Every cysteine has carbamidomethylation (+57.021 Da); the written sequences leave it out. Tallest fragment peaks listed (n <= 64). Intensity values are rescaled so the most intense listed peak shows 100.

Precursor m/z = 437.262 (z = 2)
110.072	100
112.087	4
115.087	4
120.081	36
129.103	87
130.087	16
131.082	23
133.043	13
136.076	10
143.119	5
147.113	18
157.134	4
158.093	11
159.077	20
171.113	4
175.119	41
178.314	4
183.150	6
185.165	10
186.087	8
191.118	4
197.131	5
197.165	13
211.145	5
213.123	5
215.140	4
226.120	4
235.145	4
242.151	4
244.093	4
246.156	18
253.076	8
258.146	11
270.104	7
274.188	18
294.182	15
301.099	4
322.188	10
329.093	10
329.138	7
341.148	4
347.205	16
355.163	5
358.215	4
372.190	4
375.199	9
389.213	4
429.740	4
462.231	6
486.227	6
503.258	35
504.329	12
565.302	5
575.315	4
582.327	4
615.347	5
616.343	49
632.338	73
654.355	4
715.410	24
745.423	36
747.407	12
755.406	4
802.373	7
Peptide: KIGLDTAR
Assignment confidence: 99%
Modifications: none | Theoretical neutral mass: 872.5080 Da | Intensity explained: 23% | Bond coverage: 7 of 7 | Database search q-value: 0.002 | Observed mass: 872.509 Da | Residues the ladder does not order: none
Ion assignments:
Imm-R-NH3	112.087
y1-NH3	158.093
y1	175.119
y2	246.156
y3	347.205
y4	462.231
y5	575.315
y6	632.338
y7	745.423

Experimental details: Cleaved with trypsin. Instrument: Orbitrap Fusion Lumos (fragmentation by HCD).